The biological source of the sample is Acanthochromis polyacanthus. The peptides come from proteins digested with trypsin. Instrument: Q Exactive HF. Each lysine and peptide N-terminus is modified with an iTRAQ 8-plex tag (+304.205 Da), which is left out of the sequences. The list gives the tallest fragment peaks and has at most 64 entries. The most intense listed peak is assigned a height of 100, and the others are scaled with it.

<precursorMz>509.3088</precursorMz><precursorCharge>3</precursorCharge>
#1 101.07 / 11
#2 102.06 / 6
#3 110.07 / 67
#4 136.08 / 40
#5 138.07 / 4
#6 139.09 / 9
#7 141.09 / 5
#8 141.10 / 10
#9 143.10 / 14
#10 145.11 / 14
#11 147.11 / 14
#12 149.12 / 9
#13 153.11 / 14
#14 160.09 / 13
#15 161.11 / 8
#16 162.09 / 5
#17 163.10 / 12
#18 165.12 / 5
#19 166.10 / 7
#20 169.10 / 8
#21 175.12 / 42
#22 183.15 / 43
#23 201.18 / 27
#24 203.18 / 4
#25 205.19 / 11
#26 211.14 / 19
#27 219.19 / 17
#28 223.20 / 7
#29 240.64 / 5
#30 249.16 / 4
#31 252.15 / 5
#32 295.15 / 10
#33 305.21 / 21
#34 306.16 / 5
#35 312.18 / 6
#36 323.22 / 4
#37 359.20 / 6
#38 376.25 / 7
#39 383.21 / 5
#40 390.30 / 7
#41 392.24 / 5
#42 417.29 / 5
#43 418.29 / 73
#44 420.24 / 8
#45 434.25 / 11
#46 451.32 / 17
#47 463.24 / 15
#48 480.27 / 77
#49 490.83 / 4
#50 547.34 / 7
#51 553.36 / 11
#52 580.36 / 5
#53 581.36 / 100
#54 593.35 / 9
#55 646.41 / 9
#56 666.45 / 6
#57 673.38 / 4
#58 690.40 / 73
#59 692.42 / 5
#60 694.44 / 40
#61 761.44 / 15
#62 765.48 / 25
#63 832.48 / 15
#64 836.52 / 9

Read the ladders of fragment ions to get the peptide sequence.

Precursor at m/z 509.3088 and 3+, hence neutral mass 1524.905 Da.

Stepping through the y ions from the C-terminus, beginning from water plus a proton (19.018):
y1 175.12: +156.10 = R
y2 312.18: +137.06 = H
y3 383.21: +71.03 = A
y4 480.27: +97.06 = P
y5 593.35: +113.08 = L/I
y6 690.40: +97.05 = P
y7 761.44: +71.04 = A
y8 832.48: +71.04 = A
From the last y ion up to MH+: 693.43 = a gap of unknown composition

b ions: N-terminus first, starting mass one proton (1.007):
b1 418.29: +417.28 = L/I with the terminal +304.21
b2 581.36: +163.07 = Y
b3 694.44: +113.08 = L/I
b4 765.48: +71.04 = A
b5 836.52: +71.04 = A

The match is IYIAAPLPAHR (calculated mass 1524.908 Da). Telling L from I takes more than these masses.

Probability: 0.99
Annotated peaks: y_1 = 175.12; y_2 = 312.18; y_3 = 383.21; y_4 = 480.27; y_4^2 = 240.64; y_5 = 593.35; y_6 = 690.40; y_7 = 761.44; y_8 = 832.48; b_1 = 418.29; b_2 = 581.36; b_3 = 694.44; b_4 = 765.48; b_5 = 836.52; y_2-17 = 295.15; y_4-17 = 463.24; y_6-17 = 673.38; a_1 = 390.30; a_2 = 553.36; a_3 = 666.45; internal AP-28 = 141.10; internal AP = 169.10; internal PL-28 = 183.15; internal PL = 211.14; internal PAH = 306.16; immonium H = 110.07; immonium Y = 136.08; tag ion = 305.21